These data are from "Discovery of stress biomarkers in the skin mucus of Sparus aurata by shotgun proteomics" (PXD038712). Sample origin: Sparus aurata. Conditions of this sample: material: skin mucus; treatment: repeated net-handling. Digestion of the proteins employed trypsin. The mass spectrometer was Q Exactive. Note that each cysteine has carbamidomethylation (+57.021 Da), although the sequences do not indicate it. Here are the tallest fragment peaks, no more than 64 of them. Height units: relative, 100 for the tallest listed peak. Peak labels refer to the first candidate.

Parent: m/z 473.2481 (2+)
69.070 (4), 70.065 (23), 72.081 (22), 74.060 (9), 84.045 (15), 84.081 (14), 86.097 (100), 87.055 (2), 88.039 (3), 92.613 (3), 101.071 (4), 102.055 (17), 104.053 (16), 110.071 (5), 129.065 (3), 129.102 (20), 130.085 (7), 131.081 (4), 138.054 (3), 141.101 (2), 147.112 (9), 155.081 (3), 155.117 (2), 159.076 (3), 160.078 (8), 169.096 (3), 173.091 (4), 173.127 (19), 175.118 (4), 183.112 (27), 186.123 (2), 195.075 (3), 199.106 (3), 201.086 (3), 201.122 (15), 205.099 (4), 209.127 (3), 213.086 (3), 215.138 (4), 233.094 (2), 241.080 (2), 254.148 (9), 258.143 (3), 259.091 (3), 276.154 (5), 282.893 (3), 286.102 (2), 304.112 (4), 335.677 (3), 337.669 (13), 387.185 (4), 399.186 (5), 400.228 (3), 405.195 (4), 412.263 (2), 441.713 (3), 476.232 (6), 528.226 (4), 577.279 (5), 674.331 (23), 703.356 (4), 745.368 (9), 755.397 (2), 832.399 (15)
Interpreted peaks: 70.065: Imm-P | 74.060: Imm-T | 84.045: Imm-E-H2O | 84.081: Imm-K-NH3 | 86.097: Imm-L/I | 102.055: Imm-E | 129.102: y1-H2O+ | 130.085: y1-NH3+ | 131.081: internal-SA-CO | 141.101: internal-AP-CO | 147.112: y1+ | 155.081: internal-TA-H2O | 159.076: internal-SA | 169.096: internal-AP | 173.091: internal-TA | 173.127: a2+ | 183.112: b2-H2O+ | 199.106: internal-PT | 201.086: internal-AE | 201.122: b2+ | 241.080: internal-EE-H2O | 254.148: b3-H2O+ | 258.143: y2-H2O+ | 259.091: internal-EE | 276.154: y2+ | 337.669: y6++ | 387.185: y3-H2O+ | 399.186: internal-PTAE | 405.195: y3+ | 476.232: y4+ | 528.226: internal-PTAEE | 577.279: y5+ | 674.331: y6+ | 745.368: y7+ | 832.399: y8+
Rank 1: ISAPTAEEK
Match confidence: very strong, 99%
Mods: none
Chemical formula: C40H68N10O16
Calculated mass: 944.4815 Da
Precursor mass error: +0.2 ppm
Share of listed intensity explained: 76%
Bond coverage: 8 of 8
Protein: Cytohesin 1a (CYTH1, A0A671YRR8)
Precursor neutral mass: 944.482 Da
Residues the ladder does not order: none